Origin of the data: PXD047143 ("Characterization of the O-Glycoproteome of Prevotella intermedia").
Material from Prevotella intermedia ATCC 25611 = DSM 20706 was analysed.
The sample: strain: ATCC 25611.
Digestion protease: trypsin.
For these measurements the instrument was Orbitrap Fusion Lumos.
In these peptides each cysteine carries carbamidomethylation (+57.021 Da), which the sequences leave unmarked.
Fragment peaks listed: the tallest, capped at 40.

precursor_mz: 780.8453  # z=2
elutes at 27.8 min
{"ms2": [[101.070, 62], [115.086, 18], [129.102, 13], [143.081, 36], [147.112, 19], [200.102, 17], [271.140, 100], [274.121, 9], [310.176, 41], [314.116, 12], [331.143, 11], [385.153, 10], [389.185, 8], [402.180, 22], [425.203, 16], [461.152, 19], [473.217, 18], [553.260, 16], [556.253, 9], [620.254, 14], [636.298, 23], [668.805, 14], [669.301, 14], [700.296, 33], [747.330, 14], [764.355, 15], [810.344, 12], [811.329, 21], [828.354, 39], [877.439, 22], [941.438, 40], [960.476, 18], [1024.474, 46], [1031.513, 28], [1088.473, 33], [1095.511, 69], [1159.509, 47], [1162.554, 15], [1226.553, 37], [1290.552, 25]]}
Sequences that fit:
  AAQMAM[Oxidation]IQM[Oxidation]QDYK	firm, 99%
PTMs: oxidation on M6 and oxidation on M9; Formula: C64H105N17O22S3; Precursor error: -1.4 ppm; Intensity explained: 86%; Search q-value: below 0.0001; Neutral mass: 1559.676 Da
Explained peaks: {"101.070": "imm(Q)", "115.086": "a2", "129.102": "y1-H2O", "143.081": "b2", "147.112": "y1", "200.102": "internal AQ", "271.140": "b3", "310.176": "y2", "331.143": "internal AQM", "385.153": "b4-NH3", "389.185": "internal M[Oxidation]IQ", "402.180": "b4", "425.203": "y3", "473.217": "b5", "553.260": "y4", "556.253": "b6-CH4SO", "620.254": "b6", "636.298": "y5-CH4SO", "700.296": "y5", "764.355": "y6-CH4SO", "810.344": "y6-H2O", "811.329": "y6-NH3", "828.354": "y6", "877.439": "y7-CH4SO", "941.438": "y7", "1024.474": "y8-CH4SO", "1088.473": "y8", "1095.511": "y9-CH4SO", "1159.509": "y9", "1226.553": "y10-CH4SO", "1290.552": "y10"}